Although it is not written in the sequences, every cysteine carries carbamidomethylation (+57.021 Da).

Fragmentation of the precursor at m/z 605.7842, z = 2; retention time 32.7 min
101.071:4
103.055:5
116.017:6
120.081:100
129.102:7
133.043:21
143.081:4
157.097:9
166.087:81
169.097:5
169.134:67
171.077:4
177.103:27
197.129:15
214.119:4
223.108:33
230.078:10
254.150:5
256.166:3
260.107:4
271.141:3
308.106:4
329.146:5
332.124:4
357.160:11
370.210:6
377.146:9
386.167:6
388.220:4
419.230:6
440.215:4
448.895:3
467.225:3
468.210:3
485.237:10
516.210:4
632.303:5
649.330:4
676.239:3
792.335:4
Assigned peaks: 166.087 = y1 | 223.108 = y2 | 419.230 = y4 | 157.097 = b2 | 256.166 = b3 | 370.210 = b4 | 485.237 = b5 | 632.303 = b6 | 792.335 = b7 | 467.225 = b5-H2O | 468.210 = b5-NH3 | 129.102 = a2 | 169.134 = int PV-CO | 197.129 = int PV | 214.119 = int VN | 230.078 = int ND | 254.150 = int PVG | 271.141 = int GVN | 308.106 = int FC | 329.146 = int VND | 357.160 = int CPV | 377.146 = int NDF | 386.167 = int GVND | 120.081 = imm. F | 133.043 = imm. C(cam)
Candidates:
- VGVNDFCPVGF (secure)
Molecular formula: C55H79N13O16S
Monoisotopic mass: 1209.5488 Da
Error: +4.1 ppm
Intensity explained: 84%
Bond coverage: 8 of 10
Source protein: Biglycan (BGN, O46403)
Species: Equus caballus
Observed mass: 1209.554 Da
Peptide ends: one end was not made by the enzyme
Order not fixed by the main ion series: V1-G2, P8-V9

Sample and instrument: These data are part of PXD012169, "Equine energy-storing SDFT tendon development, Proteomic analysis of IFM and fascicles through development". Organism: Equus caballus. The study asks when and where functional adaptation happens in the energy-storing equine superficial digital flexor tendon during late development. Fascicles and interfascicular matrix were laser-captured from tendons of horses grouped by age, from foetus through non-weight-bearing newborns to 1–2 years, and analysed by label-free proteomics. Sample details: material: superficial digital flexor tendon fascicles. Digestion protease: trypsin. Source instrument: Q Exactive.